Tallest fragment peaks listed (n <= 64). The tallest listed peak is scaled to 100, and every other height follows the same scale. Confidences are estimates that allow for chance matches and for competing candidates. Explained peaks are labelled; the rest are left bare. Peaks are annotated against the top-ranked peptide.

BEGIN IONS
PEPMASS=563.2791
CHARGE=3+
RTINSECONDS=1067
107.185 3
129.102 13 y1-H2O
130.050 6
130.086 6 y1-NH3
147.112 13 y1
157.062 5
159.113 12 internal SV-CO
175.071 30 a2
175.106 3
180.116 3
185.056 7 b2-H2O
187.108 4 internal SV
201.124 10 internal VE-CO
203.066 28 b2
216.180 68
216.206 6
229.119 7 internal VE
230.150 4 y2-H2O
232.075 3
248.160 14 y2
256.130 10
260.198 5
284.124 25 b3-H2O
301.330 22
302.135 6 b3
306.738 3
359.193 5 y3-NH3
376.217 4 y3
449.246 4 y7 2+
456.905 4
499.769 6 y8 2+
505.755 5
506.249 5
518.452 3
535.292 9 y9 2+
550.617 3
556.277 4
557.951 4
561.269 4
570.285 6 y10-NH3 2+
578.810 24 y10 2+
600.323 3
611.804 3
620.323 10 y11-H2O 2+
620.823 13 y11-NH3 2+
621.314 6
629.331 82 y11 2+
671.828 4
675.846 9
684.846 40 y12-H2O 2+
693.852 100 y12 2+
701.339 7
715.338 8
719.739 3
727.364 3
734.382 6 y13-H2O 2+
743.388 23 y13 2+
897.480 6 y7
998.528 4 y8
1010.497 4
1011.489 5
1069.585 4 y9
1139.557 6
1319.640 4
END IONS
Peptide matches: {"DSVETSATHREVQTK": 0.99}
Matched intensity: 69%
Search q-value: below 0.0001
Observed mass: 1686.815 Da
Order not fixed by the main ion series: D1-S2, H9-V12

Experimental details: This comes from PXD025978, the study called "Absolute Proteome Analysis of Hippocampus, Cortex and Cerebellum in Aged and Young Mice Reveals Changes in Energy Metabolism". Taxonomy: Mus musculus. Conditions of this sample: strain: C57BL/10J; extract: SDS lysate, MED FASP LysC and trypsin digest. The proteins were cleaved with trypsin. Data were collected with HCD fragmentation on Q Exactive HF.